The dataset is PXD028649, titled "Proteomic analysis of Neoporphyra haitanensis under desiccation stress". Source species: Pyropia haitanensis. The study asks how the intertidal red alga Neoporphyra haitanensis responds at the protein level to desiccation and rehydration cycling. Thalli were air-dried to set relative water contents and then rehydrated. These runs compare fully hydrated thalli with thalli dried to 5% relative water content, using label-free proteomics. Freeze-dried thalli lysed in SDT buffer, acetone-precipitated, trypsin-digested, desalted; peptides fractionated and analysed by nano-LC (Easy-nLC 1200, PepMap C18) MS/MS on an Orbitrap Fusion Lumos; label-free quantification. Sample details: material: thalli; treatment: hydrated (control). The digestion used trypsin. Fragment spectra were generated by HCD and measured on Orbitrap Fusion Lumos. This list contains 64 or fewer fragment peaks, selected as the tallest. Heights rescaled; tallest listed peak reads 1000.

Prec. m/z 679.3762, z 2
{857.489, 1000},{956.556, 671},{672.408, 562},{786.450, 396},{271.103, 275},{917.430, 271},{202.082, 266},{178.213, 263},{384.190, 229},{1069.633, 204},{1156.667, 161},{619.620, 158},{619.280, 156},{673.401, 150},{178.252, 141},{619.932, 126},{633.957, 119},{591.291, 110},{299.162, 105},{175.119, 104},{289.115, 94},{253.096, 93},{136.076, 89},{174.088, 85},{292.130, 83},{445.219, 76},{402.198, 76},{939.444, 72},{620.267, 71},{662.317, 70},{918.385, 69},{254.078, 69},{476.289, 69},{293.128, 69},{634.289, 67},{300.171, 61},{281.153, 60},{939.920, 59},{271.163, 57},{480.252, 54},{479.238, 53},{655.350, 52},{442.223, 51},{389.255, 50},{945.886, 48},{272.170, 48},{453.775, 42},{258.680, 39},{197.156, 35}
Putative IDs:
#1 NSSLVANPVSTIR 99%
Mods: none; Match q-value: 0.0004; Order not shown by the fragments: N1-S2, P8-V9, T11-I12
Fragment matches: 175.119 = y1+, 389.255 = y3+, 476.289 = y4+, 672.408 = y6+, 786.450 = y7+, 857.489 = y8+, 956.556 = y9+, 1069.633 = y10+, 1156.667 = y11+, 202.082 = b2+, 289.115 = b3+, 402.198 = b4+, 271.103 = b3-H2O+, 384.190 = b4-H2O+, 174.088 = a2+